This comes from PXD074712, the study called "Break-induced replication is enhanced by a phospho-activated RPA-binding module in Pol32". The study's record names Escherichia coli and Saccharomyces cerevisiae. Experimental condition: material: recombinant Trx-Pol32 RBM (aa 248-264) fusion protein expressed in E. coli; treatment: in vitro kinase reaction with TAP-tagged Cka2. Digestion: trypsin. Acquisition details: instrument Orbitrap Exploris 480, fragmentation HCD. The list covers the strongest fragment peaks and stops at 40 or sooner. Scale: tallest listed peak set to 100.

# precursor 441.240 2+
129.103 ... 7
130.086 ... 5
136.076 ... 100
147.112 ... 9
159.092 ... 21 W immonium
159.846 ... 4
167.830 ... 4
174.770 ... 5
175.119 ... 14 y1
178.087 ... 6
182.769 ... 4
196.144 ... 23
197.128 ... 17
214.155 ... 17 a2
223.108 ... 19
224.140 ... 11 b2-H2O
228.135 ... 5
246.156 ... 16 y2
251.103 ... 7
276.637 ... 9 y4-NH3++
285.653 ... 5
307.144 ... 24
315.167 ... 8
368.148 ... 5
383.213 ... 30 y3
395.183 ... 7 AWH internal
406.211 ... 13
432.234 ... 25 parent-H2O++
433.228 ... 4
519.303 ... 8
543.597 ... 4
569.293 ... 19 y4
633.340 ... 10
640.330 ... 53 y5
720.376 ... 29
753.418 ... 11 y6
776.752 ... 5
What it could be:
1. QLAWHAR - firm
Mods: none
Molecular formula: C40H60N14O9
Theoretical neutral mass: 880.4668 Da
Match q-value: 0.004
Neutral mass: 880.465 Da